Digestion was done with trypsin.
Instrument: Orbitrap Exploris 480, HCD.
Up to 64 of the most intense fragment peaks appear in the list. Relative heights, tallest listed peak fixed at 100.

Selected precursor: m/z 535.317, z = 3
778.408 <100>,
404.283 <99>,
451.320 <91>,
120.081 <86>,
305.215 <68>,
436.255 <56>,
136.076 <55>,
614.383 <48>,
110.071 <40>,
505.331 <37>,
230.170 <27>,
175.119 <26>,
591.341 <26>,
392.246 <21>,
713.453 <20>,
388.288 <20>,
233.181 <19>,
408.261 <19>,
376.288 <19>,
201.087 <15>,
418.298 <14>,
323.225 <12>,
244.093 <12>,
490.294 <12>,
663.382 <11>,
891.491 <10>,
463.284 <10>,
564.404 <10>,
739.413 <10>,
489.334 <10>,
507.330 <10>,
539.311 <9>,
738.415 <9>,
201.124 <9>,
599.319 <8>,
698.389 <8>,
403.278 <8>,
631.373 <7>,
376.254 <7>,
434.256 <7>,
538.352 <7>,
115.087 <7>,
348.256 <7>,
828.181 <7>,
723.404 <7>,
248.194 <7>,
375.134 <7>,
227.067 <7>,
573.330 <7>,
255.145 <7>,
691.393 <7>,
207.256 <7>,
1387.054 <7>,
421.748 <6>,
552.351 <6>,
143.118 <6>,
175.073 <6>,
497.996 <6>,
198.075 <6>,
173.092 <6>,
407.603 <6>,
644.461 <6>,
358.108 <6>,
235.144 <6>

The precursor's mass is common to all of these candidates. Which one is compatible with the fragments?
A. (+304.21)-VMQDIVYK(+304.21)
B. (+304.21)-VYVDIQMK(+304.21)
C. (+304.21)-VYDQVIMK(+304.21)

A fits best.

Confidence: 99%
Fragment assignments:
778.408  b4
404.283  b1
451.320  y1
305.215  intact tag
136.076  Y immonium
614.383  y2
713.453  y3
376.288  a1
663.382  b3
891.491  b5
507.330  a2
375.134  int(MQD)